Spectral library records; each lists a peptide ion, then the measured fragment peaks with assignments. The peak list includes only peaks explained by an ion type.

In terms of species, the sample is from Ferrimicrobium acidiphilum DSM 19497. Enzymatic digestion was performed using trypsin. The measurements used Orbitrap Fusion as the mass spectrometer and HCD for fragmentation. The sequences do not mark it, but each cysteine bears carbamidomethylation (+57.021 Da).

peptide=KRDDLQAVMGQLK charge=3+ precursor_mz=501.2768
(576.319, 9999) y5;
(746.426, 6381) y7;
(675.389, 4170) y6;
(445.278, 3833) y4;
(414.224, 2685) b7 2+;
(827.442, 2247) b7;
(515.262, 2132) b4;
(370.192, 2015) b6-NH3 2+;
(463.759, 1904) b8 2+;
(378.704, 1760) b6 2+;
(405.714, 1708) b7-NH3 2+;
(495.603, 1554) p-NH3 3+;
(400.230, 1433) b3;
(628.343, 1286) b5;
(857.452, 1218) y8-NH3;
(810.418, 1158) b7-NH3;
(756.399, 1108) b6;
(147.113, 960) y1;
(455.246, 909) b8-NH3 2+;
(317.127, 851) int(MGQ);
(314.675, 828) b5 2+;
(249.619, 792) b4-NH3 2+;
(260.197, 754) y2;
(926.498, 696) b8;
(498.238, 614) b4-NH3;
(799.449, 606) a7;
(338.197, 570) y6 2+;
(129.102, 539) y1-H2O;
(130.086, 434) y1-NH3
Match confidence: confident

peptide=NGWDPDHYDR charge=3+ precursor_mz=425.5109
(401.679, 9999) y6 2+;
(459.193, 5092) y7 2+;
(590.271, 2790) y4;
(295.638, 2688) y4 2+;
(802.344, 2607) y6;
(392.673, 2479) y6-H2O 2+;
(353.155, 2376) y5 2+;
(543.726, 2118) y8-NH3 2+;
(175.119, 1969) y1;
(453.206, 1498) y3
Match confidence: confident

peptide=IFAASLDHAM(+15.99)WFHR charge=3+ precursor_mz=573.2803
(729.344, 9999) y12 2+;
(802.876, 4963) y13 2+;
(693.824, 3545) y11 2+;
(233.165, 3418) a2;
(697.347, 3344) y12-CH4SO 2+;
(261.159, 1407) b2;
(770.882, 1366) y13-CH4SO 2+;
(658.312, 1346) y10 2+;
(720.342, 1283) y12-H2O 2+;
(500.736, 1256) y7 2+;
(614.786, 1116) y9 2+;
(1000.459, 1072) y7;
(863.394, 936) y6;
(645.321, 845) y4;
(175.118, 740) y1
Match confidence: confident